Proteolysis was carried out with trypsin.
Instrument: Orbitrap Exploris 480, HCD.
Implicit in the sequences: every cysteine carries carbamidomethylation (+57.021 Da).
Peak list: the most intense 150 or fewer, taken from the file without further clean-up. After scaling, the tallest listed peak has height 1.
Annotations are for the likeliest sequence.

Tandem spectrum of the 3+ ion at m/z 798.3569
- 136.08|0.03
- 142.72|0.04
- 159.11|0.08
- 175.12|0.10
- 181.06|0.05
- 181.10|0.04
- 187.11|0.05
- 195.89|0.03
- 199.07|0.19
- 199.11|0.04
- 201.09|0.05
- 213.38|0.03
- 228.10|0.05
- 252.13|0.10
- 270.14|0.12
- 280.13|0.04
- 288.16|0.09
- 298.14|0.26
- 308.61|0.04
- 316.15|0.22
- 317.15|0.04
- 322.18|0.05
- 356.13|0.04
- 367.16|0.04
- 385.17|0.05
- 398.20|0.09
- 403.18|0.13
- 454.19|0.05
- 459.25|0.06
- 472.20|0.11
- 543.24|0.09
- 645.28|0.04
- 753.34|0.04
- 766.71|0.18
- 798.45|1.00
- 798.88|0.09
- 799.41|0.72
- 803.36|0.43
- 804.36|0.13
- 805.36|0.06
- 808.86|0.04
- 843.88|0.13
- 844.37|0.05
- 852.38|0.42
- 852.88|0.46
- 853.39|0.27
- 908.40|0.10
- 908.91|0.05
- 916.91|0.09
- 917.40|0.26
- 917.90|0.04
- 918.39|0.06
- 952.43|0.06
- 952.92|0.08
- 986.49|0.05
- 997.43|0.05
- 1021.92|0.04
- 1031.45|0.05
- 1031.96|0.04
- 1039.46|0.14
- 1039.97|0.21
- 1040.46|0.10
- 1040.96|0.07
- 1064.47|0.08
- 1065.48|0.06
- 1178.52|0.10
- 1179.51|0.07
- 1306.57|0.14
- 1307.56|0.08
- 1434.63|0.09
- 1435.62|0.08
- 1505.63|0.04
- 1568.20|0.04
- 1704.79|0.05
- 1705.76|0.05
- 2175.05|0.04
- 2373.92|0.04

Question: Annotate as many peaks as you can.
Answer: 175.12 y1 +R, 322.18 y2 +F, 459.25 y3 +H, 803.36 y6 +PSC, 917.40 y7 +N, 1064.47 y8 +F, 1178.52 y9 +N, 1306.57 y10 +Q, 1434.63 y11 +Q, 753.34 y12²⁺ +A, 852.38 y14²⁺ +PT, 916.91 y15²⁺ +E, 952.43 y16²⁺ +A, 1039.46 y18²⁺ +SS, 316.15 b3 +[Acetyl]-SSV, 403.18 b4 +S, 645.28 y10-NH3²⁺, 843.88 y14-NH3²⁺, 908.40 y15-NH3²⁺, 199.07 b2-H2O, 298.14 b3-H2O, 385.17 b4-H2O, 472.20 b5-H2O, 543.24 b6-H2O, 288.16 a3, 159.11 internal SV-CO, 181.10 internal PT-H2O, 187.11 internal SV, 199.11 internal PT, 201.09 internal AE, 252.13 internal PTA-H2O, 270.14 internal PTA, 398.20 internal PTAQ, 317.15 b3 iso1, 804.36 y6 iso1, 844.37 y14-NH3²⁺ iso1, 852.88 y14²⁺ iso1, 853.39 y14²⁺ iso2, 908.91 y15-NH3²⁺ iso1, 918.39 y7 iso1, 952.92 y16²⁺ iso1, 1039.97 y18²⁺ iso1, 1435.62 y11 iso1

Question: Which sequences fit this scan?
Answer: [Acetyl]-SSVSSAEPTAQQNFNPSCHFR - very high, 99%

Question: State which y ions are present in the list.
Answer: y1, y2, y3, y6, y7, y8, y9, y10, y11, y12, y14, y15, y16 and y18.